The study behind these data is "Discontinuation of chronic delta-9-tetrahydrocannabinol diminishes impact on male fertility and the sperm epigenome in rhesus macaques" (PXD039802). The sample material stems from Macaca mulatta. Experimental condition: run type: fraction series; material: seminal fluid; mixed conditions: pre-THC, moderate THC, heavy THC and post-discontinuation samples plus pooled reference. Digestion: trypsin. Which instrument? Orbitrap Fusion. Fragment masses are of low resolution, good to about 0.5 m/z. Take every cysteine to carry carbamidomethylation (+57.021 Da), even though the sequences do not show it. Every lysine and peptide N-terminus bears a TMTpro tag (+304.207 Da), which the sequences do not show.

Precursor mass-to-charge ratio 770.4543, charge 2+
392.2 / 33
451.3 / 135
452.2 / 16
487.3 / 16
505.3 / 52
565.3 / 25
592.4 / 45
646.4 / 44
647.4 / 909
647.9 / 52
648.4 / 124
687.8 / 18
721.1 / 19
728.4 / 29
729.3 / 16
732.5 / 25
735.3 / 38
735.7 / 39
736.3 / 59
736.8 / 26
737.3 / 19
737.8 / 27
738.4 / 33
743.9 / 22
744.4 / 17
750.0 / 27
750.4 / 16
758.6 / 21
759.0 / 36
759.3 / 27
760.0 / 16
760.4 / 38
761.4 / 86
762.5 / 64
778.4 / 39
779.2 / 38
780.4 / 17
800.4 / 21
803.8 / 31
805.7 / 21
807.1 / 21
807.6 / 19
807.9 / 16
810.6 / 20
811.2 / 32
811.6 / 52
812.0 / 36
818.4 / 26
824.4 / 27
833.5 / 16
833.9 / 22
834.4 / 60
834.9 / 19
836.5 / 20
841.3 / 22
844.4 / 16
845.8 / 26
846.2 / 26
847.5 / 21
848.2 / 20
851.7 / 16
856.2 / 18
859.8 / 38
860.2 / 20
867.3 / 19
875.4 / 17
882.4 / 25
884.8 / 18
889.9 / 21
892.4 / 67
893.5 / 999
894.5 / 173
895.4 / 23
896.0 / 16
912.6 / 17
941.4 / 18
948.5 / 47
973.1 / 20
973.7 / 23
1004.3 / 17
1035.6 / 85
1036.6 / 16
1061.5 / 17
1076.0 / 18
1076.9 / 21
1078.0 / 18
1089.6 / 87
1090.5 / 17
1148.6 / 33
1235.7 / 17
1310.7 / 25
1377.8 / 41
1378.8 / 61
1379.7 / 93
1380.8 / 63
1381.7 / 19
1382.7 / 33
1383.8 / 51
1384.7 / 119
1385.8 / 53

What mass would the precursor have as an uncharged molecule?
By the relation M = (m/z − 1.00728) × 2, M is 1538.894 Da.

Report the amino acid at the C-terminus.
K, that is, lysine.

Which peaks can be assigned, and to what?
451.3,y1 +K
647.4,y3 +PV
948.5,y5 +WD
1035.6,y6 +S
1148.6,y7 +I
392.2,b1 +S
505.3,b2 +I
592.4,b3 +S
778.4,b4 +W
893.5,b5 +D
1089.6,b7 +PV
760.4,b4-H2O
761.4,precursor-H2O 2+
452.2,y1 isotope
894.5,b5 isotope
1036.6,y6 isotope
1090.5,b7 isotope

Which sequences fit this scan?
{"SISWDPVK": "99%"}

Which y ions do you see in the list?
y1, y3, y5, y6 and y7.